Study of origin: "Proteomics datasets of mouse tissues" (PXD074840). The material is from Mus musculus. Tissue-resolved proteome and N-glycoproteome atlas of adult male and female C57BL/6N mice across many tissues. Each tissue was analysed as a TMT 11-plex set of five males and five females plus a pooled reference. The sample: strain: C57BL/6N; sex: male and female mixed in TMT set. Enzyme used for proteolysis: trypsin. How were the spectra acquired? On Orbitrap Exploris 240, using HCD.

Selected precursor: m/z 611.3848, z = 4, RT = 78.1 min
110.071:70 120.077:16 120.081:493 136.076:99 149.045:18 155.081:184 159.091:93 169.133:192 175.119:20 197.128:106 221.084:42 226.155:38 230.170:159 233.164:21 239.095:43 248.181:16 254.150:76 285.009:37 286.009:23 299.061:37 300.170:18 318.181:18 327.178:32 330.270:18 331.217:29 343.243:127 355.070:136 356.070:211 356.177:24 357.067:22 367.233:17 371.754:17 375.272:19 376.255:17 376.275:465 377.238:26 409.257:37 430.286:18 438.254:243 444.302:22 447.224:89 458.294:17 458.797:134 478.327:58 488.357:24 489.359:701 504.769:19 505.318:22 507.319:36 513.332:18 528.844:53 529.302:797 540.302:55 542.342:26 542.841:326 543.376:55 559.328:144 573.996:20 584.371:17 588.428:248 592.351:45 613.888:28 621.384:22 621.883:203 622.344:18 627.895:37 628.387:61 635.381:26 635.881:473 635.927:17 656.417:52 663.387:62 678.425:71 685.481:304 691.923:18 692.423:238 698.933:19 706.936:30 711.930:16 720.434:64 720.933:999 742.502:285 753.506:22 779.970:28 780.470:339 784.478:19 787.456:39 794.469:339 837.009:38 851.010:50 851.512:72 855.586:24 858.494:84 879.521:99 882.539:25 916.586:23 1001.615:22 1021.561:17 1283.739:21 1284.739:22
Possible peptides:
- (tmt)-TIDK(tmt)PAWLGFLGPVIK(tmt) (confidence 0.99)
Molecular formula: C110[13C]12H195N22[15N]3O26
Precursor error: +3.4 ppm
Share of listed intensity explained: 62%
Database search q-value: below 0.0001
Protein: Ceruloplasmin (Cp, Q61147)
Protein's organism: Mus musculus
Residues the ladder does not order: none
Matched peaks:
120.081: imm. F
155.081: internal GP
159.091: imm. W
169.133: internal PV-CO
197.128: internal PV
230.170: tag ion
254.150: internal GPV
300.170: internal WL
318.181: internal LGF
331.217: b1
343.243: y4²⁺
367.233: internal LGPV
371.754: y5²⁺
376.275: y1
444.302: b2
458.797: b4²⁺
489.359: y2
507.319: b5²⁺
542.841: b6²⁺
559.328: b3
588.428: y3
635.881: b7²⁺
685.481: y4
692.423: b8²⁺
711.930: b9-H2O²⁺
720.933: b9²⁺
742.502: y5
794.469: b10²⁺
851.010: b11²⁺
851.512: b11²⁺ M+1
855.586: y6
879.521: b12²⁺
916.586: b4